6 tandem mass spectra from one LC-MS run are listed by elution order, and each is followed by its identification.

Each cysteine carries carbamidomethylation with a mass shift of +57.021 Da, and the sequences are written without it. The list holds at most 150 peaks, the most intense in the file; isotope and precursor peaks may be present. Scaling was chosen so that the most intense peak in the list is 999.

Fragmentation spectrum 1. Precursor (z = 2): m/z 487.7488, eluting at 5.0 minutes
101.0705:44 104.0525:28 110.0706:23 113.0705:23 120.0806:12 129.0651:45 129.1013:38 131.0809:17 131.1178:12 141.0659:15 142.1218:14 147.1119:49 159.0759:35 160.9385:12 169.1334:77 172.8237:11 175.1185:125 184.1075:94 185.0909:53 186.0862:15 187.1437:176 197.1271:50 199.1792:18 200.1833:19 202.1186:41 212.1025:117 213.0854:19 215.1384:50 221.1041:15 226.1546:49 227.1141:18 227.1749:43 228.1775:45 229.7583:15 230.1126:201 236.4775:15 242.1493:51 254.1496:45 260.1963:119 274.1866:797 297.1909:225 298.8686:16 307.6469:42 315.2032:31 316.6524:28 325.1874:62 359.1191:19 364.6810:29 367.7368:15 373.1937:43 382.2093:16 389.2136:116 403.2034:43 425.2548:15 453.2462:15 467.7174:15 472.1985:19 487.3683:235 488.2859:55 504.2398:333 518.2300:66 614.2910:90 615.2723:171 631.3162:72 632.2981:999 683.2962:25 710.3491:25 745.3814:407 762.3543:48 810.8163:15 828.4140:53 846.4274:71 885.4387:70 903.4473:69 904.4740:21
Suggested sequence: AGTLQDDVR
Reliability: firm
Alternative assignments: none
Modified residues: none
Molecular formula: C39H67N13O16
Matched intensity: 71%
Observed mass: 973.483 Da
Fragment assignments: y1 +R = 175.12, y2 +V = 274.19, y3 +D = 389.21, y4 +D = 504.24, y5 +Q = 632.30, y5++ = 316.65, y6 +L = 745.38, y6++ = 373.19, y7 +T = 846.43, y8 +G = 903.45, b2 +AG = 129.07, b3 +T = 230.11, y5-H2O = 614.29, y5-NH3 = 615.27, y5-H2O++ = 307.65, y6-NH3++ = 364.68, y7-H2O = 828.41, y8-H2O = 885.44, b3-H2O = 212.10, b4-H2O = 325.19, b5-H2O = 453.25, b7-H2O = 683.30, a2 = 101.07, a3 = 202.12, int(GT-CO) = 131.08, int(GT-H2O) = 141.07, int(GT) = 159.08, int(TL-CO) = 187.14, int(TL-H2O) = 197.13, int(TL) = 215.14, int(LQ) = 242.15, int(QDD) = 359.12, int(LQDD) = 472.20

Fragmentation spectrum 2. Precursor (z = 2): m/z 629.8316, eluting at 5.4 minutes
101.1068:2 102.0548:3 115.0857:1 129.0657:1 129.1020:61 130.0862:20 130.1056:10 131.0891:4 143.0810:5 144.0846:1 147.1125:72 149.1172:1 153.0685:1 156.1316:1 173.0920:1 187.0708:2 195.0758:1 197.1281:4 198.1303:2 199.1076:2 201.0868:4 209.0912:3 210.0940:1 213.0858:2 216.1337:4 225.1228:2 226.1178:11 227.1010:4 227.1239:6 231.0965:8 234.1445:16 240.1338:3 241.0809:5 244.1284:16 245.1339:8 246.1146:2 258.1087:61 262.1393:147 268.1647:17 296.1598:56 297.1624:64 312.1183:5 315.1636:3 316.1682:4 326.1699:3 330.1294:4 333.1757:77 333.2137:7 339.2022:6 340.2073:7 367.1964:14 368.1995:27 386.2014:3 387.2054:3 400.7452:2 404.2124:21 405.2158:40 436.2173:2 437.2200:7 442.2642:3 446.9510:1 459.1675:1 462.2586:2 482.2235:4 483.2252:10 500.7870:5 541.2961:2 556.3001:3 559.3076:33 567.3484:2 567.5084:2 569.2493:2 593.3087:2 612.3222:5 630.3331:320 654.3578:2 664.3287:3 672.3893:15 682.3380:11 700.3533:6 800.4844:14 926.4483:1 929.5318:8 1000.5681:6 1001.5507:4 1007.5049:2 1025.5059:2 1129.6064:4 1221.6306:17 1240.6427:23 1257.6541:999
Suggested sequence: EEAEKLPEVSK
Reliability: good
Alternative assignments: none
Modified residues: none
Molecular formula: C54H91N13O21
Matched intensity: 14%
Observed mass: 1257.649 Da
Fragment assignments: y1 +K = 147.11, y2 +S = 234.14, y3 +V = 333.21, y4 +E = 462.26, y5 +P = 559.31, y6 +L = 672.39, y7 +K = 800.48, y7++ = 400.75, y8 +E = 929.53, y9 +A = 1000.57, y9++ = 500.79, y10 +E = 1129.61, b3 +EEA = 330.13, b4 +E = 459.17, b6 +KL = 700.35, b8 +PE = 926.45, b9 +V = 1025.51, y1-H2O = 129.10, y1-NH3 = 130.09, y2-H2O = 216.13, y5-H2O = 541.30, y10-H2O++ = 556.30, b2-H2O = 241.08, b3-H2O = 312.12, b6-H2O = 682.34, b9-H2O = 1007.50, a1 = 102.05, a2 = 231.10, K immonium = 101.11, y1-H2O isotope = 130.11, y1-NH3 isotope = 131.09

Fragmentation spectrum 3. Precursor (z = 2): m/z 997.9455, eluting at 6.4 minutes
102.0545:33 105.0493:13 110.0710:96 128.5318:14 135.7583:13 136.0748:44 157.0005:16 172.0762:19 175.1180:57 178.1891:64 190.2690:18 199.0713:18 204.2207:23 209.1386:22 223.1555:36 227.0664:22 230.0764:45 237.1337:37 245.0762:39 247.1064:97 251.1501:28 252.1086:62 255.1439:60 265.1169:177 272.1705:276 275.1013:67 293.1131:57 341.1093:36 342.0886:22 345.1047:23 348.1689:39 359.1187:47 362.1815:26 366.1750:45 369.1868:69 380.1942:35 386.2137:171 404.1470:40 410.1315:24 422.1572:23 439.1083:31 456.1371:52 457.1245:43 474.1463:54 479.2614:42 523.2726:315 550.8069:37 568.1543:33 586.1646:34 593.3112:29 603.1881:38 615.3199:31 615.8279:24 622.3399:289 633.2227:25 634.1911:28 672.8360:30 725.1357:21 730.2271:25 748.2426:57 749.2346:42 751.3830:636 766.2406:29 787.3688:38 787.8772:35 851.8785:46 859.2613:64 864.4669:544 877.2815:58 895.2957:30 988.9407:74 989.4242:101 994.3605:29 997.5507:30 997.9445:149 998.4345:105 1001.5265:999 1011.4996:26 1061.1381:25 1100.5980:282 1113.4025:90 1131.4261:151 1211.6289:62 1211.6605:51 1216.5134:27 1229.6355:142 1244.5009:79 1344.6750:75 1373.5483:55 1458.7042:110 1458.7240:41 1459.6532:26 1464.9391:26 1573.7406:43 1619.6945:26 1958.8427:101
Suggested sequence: EYEDNDEVHIEVHNPR
Reliability: firm
Alternative assignments: none
Modified residues: none
Molecular formula: C84H123N25O32
Matched intensity: 84%
Observed mass: 1993.876 Da
Fragment assignments: y1 +R = 175.12, y2 +P = 272.17, y3 +N = 386.21, y4 +H = 523.27, y5 +V = 622.34, y6 +E = 751.38, y7 +I = 864.47, y8 +H = 1001.53, y9 +V = 1100.60, y9++ = 550.81, y10 +E = 1229.64, y10++ = 615.32, y11 +D = 1344.68, y11++ = 672.84, y12 +N = 1458.70, y13 +D = 1573.74, y13++ = 787.37, b2 +EY = 293.11, b3 +E = 422.16, b6 +DND = 766.24, b7 +E = 895.30, b8 +V = 994.36, b9 +H = 1131.43, b10 +I = 1244.50, b11 +E = 1373.55, y2-NH3 = 255.14, y3-NH3 = 369.19, y10-H2O = 1211.63, b2-H2O = 275.10, b3-H2O = 404.15, b5-H2O = 633.22, b5-NH3 = 634.19, b6-H2O = 748.24, b6-NH3 = 749.23, b7-H2O = 877.28, b9-H2O = 1113.40, a1 = 102.05, a2 = 265.12, a10 = 1216.51, precursor-H2O++ = 988.94, precursor-NH3++ = 989.42, precursor++ = 997.94, int(VH-CO) = 209.14, int(HI-CO) = 223.16, int(ED-H2O) = 227.07, int(DN) = 230.08, int(VH) = 237.13, int(ED) = 245.08, int(HI) = 251.15, int(HN) = 252.11, int(EDN-H2O) = 341.11, int(DND) = 345.10, int(EVH-H2O) = 348.17, int(EDN) = 359.12, int(HIE-H2O) = 362.18, int(EVH) = 366.18, int(HIE) = 380.19, int(EDND) = 474.15, int(EVHI) = 479.26, H immonium = 110.07, Y immonium = 136.07, y13++ isotope = 787.88

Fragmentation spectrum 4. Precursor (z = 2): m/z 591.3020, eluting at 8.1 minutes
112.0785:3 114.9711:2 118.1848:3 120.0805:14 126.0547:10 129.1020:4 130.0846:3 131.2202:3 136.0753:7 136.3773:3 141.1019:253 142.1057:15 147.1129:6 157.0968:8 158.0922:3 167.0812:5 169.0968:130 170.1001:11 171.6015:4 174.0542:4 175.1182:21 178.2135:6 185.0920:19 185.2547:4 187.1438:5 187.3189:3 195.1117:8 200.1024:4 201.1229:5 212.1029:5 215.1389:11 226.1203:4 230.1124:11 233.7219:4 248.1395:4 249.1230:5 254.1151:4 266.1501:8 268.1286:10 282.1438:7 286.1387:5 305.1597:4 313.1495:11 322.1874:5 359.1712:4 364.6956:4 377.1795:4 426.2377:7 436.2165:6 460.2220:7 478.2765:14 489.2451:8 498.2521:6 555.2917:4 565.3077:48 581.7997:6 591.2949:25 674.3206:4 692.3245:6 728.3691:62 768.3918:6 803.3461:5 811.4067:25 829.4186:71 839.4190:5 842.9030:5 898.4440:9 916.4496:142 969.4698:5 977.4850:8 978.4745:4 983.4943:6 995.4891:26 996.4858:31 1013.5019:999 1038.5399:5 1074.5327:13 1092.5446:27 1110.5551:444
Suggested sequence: APPSTYSGVFR
Reliability: firm
Alternative assignments: none
Modified residues: none
Molecular formula: C54H80N14O16
Matched intensity: 90%
Observed mass: 1180.589 Da
Fragment assignments: y1 +R = 175.12, y2 +F = 322.19, y4 +GV = 478.28, y5 +S = 565.31, y6 +Y = 728.37, y7 +T = 829.42, y8 +S = 916.45, y9 +P = 1013.50, y10 +P = 1110.56, b2 +AP = 169.10, b3 +P = 266.15, y1-NH3 = 158.09, y2-NH3 = 305.16, y7-H2O = 811.41, y8-H2O = 898.44, y9-H2O = 995.49, y9-H2O++ = 498.25, y10-H2O = 1092.54, b3-H2O = 248.14, b5-H2O = 436.22, a2 = 141.10, int(GV-CO) = 129.10, int(GV) = 157.10, int(PS-H2O) = 167.08, int(PS) = 185.09, int(PP) = 195.11, int(PST-H2O) = 268.13, int(PPS) = 282.14, int(PST) = 286.14, F immonium = 120.08, Y immonium = 136.08, a2 isotope = 142.11, b2 isotope = 170.10, y9-H2O isotope = 996.49

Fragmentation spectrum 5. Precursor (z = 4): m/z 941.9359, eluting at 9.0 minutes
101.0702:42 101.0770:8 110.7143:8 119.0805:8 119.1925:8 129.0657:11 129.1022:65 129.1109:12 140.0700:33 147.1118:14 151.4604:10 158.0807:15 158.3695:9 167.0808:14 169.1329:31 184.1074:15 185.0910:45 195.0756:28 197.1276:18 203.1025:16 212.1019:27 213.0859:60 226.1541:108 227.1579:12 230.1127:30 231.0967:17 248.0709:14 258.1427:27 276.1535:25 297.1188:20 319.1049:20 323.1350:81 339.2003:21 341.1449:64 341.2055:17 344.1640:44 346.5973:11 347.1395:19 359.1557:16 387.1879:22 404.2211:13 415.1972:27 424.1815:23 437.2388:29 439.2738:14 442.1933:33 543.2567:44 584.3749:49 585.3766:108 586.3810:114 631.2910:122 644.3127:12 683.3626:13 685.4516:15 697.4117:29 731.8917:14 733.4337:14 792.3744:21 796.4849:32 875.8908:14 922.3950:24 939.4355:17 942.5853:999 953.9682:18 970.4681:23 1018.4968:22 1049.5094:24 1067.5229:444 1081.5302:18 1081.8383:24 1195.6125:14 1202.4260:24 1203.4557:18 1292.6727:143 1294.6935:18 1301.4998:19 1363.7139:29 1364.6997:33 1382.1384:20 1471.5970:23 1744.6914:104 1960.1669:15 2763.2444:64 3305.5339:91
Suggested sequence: ETQTPVM(+15.99)AQPKEDEEEDDDVVAPKPPIEPEEEK
Reliability: firm
Alternative assignments: none
Modified residues: oxidation on M7
Molecular formula: C159H250N38O65S
Matched intensity: 45%
Observed mass: 3763.714 Da
Fragment assignments: y1 +K = 147.11, y2 +E = 276.15, y3++ +E = 203.10, y5 +PE = 631.29, y8 +PIE = 970.47, y9 +P = 1067.52, y10 +K = 1195.61, y11 +P = 1292.67, y12 +A = 1363.71, y13++ +V = 731.89, y17++ = 953.97, y18++ +E = 1018.50, y24 = 2763.24, y24++ = 1382.14, y29 = 3305.53, b2 +ET = 231.10, b3 +Q = 359.16, y1-H2O = 129.10, y2-H2O = 258.14, y3-H2O = 387.19, y9-H2O = 1049.51, b2-H2O = 213.09, b3-H2O = 341.14, b4-H2O = 442.19, int(PV-CO) = 169.13, int(PV) = 197.13, int(TQ-H2O) = 212.10, int(PK) = 226.15, int(TQ) = 230.11, int(PVM(+15.99)) = 344.16, int(M(+15.99)AQ) = 347.14, int(PVM(+15.99)A) = 415.20, int(PPIE) = 437.24, int(PVM(+15.99)AQ) = 543.26, Q immonium = 101.07, int(PK) isotope = 227.16

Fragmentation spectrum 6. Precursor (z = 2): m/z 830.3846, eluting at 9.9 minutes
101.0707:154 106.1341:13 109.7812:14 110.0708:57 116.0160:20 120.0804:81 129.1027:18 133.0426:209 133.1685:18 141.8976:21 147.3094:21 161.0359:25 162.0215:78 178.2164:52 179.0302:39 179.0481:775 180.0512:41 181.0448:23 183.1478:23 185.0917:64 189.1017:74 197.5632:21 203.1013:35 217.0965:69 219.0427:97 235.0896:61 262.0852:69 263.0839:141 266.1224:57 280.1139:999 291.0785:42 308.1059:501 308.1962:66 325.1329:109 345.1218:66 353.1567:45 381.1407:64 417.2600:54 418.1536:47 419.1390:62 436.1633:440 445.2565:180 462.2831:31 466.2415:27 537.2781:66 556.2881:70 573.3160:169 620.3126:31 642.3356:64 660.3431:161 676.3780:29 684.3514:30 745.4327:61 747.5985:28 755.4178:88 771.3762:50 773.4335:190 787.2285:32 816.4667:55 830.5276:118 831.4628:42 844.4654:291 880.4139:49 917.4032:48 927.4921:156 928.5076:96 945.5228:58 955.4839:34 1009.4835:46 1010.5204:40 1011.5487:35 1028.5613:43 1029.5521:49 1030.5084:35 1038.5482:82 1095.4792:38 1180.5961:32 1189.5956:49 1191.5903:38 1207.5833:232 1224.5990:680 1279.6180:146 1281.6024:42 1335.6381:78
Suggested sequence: CFQPPIHQSLATTC
Reliability: firm
Alternative assignments: none
Modified residues: only the fixed ones
Molecular formula: C71H110N20O22S2
Matched intensity: 64%
Observed mass: 1658.755 Da
Fragment assignments: y1 +C = 179.05, y3 +TT = 381.14, y8 = 917.40, y9 +I = 1030.51, y11 +PP = 1224.60, b2 +CF = 308.11, b3 +Q = 436.16, b7 = 880.41, b11 = 1279.62, y1-H2O = 161.04, y2-H2O = 262.09, y11-NH3 = 1207.58, y12-NH3 = 1335.64, b3-H2O = 418.15, b3-NH3 = 419.14, a1 = 133.04, a2 = 280.11, int(TT-H2O) = 185.09, int(TT) = 203.10, int(HQ) = 266.12, int(PPI) = 308.20, int(HQS) = 353.16, int(PPIH) = 445.26, int(IHQS) = 466.24, int(PPIHQ) = 573.32, int(PPIHQS) = 660.34, int(PIHQSL) = 676.38, Q immonium = 101.07, H immonium = 110.07, F immonium = 120.08, y1 isotope = 180.05

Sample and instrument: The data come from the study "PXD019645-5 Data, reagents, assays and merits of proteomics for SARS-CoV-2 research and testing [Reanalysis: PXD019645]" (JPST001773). Protease for the digest: trypsin. Spectrometer: Orbitrap Fusion Lumos.